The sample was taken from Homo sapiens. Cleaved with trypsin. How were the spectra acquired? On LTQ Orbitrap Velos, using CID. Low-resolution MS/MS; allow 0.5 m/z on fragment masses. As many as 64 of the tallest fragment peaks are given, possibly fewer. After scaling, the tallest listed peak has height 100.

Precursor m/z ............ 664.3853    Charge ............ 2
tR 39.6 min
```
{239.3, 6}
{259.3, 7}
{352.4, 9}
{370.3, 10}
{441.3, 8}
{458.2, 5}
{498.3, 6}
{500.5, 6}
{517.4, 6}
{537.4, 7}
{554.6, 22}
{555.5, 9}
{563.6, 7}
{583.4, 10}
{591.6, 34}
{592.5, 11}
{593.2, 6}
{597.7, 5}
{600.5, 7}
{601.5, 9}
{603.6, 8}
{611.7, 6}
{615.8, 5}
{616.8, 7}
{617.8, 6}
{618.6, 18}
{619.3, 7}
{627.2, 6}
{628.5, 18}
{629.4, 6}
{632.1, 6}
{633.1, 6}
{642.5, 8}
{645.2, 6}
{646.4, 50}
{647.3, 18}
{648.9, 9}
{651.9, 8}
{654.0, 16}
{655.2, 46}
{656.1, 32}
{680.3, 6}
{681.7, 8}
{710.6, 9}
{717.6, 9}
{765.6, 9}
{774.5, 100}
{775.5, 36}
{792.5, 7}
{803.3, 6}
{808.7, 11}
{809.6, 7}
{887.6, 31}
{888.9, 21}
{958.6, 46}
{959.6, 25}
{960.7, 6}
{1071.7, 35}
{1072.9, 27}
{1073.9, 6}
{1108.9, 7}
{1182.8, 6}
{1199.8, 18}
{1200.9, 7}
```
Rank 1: KQLAIGVNEVTR
Conf.: secure
PTMs: none
Formula: C57H102N18O18
Precursor mass error: -4.4 ppm
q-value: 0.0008
Source protein: Ribonuclease P protein subunit p38 (RPP38, P78345)
Position in protein: 111-122
Species: Homo sapiens
Observed mass: 1326.756 Da
Identified fragments:
m/z 239.3: b2-H2O+
m/z 259.3: y2-NH3+
m/z 352.4: b3-H2O+
m/z 370.3: b3+
m/z 441.3: b4+
m/z 537.4: b5-NH3+
m/z 554.6: b5+
m/z 555.5: b5+ isotope
m/z 591.6: y11-H2O++
m/z 601.5: y5-NH3+
m/z 618.6: y5+
m/z 655.2: parent-H2O++
m/z 710.6: b7+
m/z 717.6: y6+
m/z 774.5: y7+
m/z 775.5: y7+ isotope
m/z 887.6: y8+
m/z 958.6: y9+
m/z 959.6: y9+ isotope
m/z 1071.7: y10+
m/z 1072.9: y10+ isotope
m/z 1199.8: y11+
m/z 1200.9: y11+ isotope